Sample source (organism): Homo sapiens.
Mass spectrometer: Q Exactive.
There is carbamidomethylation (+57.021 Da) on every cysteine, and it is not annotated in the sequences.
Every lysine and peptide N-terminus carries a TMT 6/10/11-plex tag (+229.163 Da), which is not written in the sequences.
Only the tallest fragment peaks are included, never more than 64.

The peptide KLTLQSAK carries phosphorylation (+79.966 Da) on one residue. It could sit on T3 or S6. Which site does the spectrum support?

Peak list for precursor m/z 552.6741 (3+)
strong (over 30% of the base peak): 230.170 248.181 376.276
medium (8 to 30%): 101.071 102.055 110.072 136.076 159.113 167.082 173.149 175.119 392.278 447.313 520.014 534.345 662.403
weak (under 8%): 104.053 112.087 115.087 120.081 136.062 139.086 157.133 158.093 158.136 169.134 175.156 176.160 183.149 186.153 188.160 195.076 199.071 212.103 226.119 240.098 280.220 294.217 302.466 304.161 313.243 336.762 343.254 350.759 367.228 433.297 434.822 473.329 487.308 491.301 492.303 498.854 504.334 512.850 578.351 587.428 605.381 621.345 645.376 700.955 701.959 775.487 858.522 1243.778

Ion evidence (y3 at 534.345, y4 at 662.403 and y5 at 775.487) fits T3, not S6. T3 is the modified position, so the peptide reads KLT[Phospho]LQSAK.

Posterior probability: 99%
Peak identities:
376.276 y1
447.313 y2
534.345 y3
662.403 y4
775.487 y5
587.428 b1
294.217 b1²⁺
350.759 b2²⁺
645.376 y4-NH3
858.522 y6-H3PO4
392.278 b3-H3PO4²⁺
512.850 b5-H3PO4²⁺
520.014 precursor-H3PO4³⁺
101.071 immonium Q
230.170 cleaved tag